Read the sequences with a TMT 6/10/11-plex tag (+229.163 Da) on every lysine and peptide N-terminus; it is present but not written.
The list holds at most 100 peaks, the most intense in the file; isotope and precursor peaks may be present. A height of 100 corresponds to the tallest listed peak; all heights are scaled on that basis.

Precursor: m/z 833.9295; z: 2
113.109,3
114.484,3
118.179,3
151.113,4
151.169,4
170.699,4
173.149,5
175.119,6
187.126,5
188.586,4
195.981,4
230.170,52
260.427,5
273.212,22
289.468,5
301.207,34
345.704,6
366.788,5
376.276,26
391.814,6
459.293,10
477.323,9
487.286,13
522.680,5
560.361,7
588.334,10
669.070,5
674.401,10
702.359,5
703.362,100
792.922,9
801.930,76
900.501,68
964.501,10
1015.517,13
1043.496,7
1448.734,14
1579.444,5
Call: AWTDPENM[+15.9949]TK - high
Molecular formula: C67[13C]8H117N15[15N]2O23S | Calculated mass: 1665.8438 Da | Mass error: +0.4 ppm | Explained intensity: 78% | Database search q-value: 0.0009 | Protein: Serpin B8 (SERPINB8, A0A8C0NEL7) | Observed mass: 1665.844 Da | Residues the ladder does not order: P5-N7
Interpreted peaks: {"703.362": "b4", "801.930": "prec-CH4SO++", "900.501": "y6-CH4SO", "230.170": "tag ion", "301.207": "b1", "376.276": "y1", "273.212": "a1", "487.286": "b2", "459.293": "a2", "964.501": "y6", "674.401": "y4-CH4SO", "588.334": "b3", "477.323": "y2", "560.361": "y3-CH4SO", "1043.496": "b7"}

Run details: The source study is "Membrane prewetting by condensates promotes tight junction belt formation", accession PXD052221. The specimen is from Canis lupus familiaris. Sample conditions: strain: MDCK-II. Proteins were digested with trypsin. What were the spectra measured on? Orbitrap Fusion Lumos.